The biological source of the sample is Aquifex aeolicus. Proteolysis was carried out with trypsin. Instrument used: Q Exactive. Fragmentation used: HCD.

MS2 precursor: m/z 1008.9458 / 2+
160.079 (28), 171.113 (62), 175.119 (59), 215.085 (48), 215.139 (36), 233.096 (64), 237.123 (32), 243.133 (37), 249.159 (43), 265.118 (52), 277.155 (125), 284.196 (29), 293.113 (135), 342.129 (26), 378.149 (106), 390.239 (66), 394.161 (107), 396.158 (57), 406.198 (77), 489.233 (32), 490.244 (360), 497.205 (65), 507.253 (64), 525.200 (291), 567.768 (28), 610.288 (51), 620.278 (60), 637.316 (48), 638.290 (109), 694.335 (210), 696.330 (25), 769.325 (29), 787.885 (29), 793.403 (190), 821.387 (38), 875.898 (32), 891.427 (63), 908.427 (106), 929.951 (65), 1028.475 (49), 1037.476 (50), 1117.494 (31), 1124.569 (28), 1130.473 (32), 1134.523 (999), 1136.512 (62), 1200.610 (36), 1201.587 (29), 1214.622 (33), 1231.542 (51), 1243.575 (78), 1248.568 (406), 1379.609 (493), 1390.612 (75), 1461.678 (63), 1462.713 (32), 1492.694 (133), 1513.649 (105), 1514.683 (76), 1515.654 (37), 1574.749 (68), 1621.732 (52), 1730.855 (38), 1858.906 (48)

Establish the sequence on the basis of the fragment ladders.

Precursor m/z 1008.9458, charge 2+, neutral mass 2015.877 Da.

The y ladder begins at 19.018 (water plus a proton) and is read from the C-terminus:
y1 175.119: +156.101 = R
y(n) 490.244: +315.125 = a gap, perhaps E + W
y(n) 637.316: +147.072 = F
y(n) 694.335: +57.019 = G
y(n) 793.403: +99.068 = V
y(n) 908.427: +115.024 = D
y(n) 1037.476: +129.049 = E
y(n) 1134.523: +97.047 = P
y(n) 1248.568: +114.045 = N
y(n) 1379.609: +131.041 = M
y(n) 1492.694: +113.085 = L/I
y(n) 1621.732: +129.038 = E
From the last y ion to the whole peptide (MH+): 395.15 = residues left unassigned

b ions: N-terminus first, starting mass one proton (1.007):
b2 233.096: +232.089 = a gap, perhaps M + T
b3 396.158: +163.062 = Y
b4 525.200: +129.042 = E
b5 638.290: +113.090 = L/I
b6 769.325: +131.035 = M

Result: [gap 232.089]YELMNPEDVGF[gap 315.125]R, incomplete where a mass is shown. Any L could be I.

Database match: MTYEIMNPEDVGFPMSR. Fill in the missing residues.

MT weighs 232.088, for the gap of 232.089.
PMS weighs 315.125, for the gap of 315.125.
The whole peptide comes to 2015.879 Da, against 2015.877 measured.

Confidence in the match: 99%
Interpreted peaks: 175.12 [y1], 215.09 [b2-H2O], 215.14 [internal EI-CO], 233.10 [b2], 237.12 [internal TY-CO], 243.13 [internal EI], 265.12 [internal TY], 293.11 [internal YE], 342.13 [internal PED], 378.15 [b3-H2O], 394.16 [internal TYE], 396.16 [b3], 406.20 [internal YEI], 490.24 [y4], 497.21 [a4], 525.20 [b4], 567.77 [y10^2], 610.29 [a5], 620.28 [b5-H2O], 637.32 [y5], 638.29 [b5], 694.34 [y6], 769.33 [b6], 793.40 [y7], 908.43 [y8], 1037.48 [y9], 1117.49 [y10-NH3], 1134.52 [y10], 1231.54 [y11-NH3], 1248.57 [y11], 1379.61 [y12], 1492.69 [y13], 1621.73 [y14]
Likely interfering peptide: AVISGGNSLNVGVGAGVLAFGSAHGGALEDAMK, 3+, precursor 1009.52. Ions: 171.11 [b2], 284.20 [b3], 891.43 [y9], 1243.58 [y13], 1461.68 [y15], 1730.86 [y18], 1858.91 [y20]